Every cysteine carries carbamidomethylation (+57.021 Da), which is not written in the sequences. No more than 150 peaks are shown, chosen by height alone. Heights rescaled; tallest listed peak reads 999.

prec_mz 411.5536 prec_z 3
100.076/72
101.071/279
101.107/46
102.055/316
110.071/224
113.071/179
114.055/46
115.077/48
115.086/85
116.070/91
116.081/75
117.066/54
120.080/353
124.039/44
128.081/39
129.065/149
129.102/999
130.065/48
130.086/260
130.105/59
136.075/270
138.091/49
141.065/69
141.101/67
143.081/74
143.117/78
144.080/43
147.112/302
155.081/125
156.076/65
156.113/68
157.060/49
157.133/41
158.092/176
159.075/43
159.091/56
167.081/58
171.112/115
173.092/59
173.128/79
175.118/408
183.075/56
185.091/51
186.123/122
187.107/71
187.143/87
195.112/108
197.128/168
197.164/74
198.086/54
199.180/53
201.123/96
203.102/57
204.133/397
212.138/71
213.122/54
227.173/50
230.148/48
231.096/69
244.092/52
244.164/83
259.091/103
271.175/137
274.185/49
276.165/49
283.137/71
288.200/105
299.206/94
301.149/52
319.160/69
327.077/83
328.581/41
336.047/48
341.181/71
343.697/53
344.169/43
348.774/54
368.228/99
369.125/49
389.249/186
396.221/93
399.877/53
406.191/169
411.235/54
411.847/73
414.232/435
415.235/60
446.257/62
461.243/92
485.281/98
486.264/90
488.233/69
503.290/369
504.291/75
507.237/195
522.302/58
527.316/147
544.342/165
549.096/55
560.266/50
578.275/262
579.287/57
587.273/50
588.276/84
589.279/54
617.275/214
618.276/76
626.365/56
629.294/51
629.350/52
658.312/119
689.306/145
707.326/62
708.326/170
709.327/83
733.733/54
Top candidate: KGLDIQATSDGK (near certain, 99%)
Mods: none; Precursor error: -1.5 ppm; Cleavages seen: 10 of 11; Protein match: Large ribosomal subunit protein eL28 (Bma-rpl-28, A0A0H5SG50); Organism: Brugia malayi; Measured neutral mass: 1231.639 Da
Marked peaks:
* 129.102 = y1-H2O
* 414.232 = b4
* 204.133 = y2
* 147.112 = y1
* 101.071 = imm. Q
* 578.275 = y6
* 130.086 = y1-NH3
* 507.237 = y5
* 406.191 = y4
* 527.316 = b5
* 689.306 = y7-NH3
* 186.123 = b2
* 299.206 = b3
* 396.221 = b4-H2O
* 187.107 = y2-NH3
* 319.160 = y3
* 141.101 = b3-H2O²⁺
* 415.235 = b4 isotope
* 130.105 = y1-H2O isotope
* 301.149 = y3-H2O
* 560.266 = y6-H2O
* 101.107 = a1
Probable second peptide in the scan: KTEEEINTLR [z=3] - y1 175.118, b2 230.148, y2 288.200, y3 389.249, b4 488.233, y4 503.290, b5 617.275

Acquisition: The sample material stems from Brugia malayi. Recorded for this sample: material: whole worms; time: adult male; treatment: PNGase F deglycosylation in 18O water; extract: total tryptic peptides (no enrichment). The protease used was trypsin. Analysis was carried out on Q Exactive.